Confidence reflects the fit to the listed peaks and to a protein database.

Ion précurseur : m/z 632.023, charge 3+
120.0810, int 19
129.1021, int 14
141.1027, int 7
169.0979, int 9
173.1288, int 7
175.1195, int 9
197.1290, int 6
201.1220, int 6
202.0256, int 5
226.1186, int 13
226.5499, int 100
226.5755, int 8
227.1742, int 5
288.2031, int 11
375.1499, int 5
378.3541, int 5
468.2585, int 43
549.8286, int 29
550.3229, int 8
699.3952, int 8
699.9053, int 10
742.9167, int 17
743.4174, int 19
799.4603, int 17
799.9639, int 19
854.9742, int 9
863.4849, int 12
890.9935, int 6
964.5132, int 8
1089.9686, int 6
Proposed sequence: APQLSAIDAPLFRPELR (prob. 99%)
Monoisotopic mass: 1893.0472 Da
Matched intensity: 44%
Cleavages seen: 8 of 16
Order not fixed by the main ion series: A1-P2, A6-D8, A9-P10, L11-E15
Assignments:
- F immonium, 120.0810
- a2+, 141.1027
- b2+, 169.0979
- y1+, 175.1195
- y2+, 288.2031
- y9++, 549.8286
- y12++, 699.3952
- y13++, 742.9167
- y13++ iso1, 743.4174
- y14++, 799.4603
- y14++ iso1, 799.9639
- y15-NH3++, 854.9742
- y15++, 863.4849
- b10+, 964.5132

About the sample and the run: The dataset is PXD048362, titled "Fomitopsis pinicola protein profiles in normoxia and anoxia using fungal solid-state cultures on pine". Sample: Fomitopsis pinicola. Protease used: trypsin. The experiment used Orbitrap Exploris 480 as its mass spectrometer.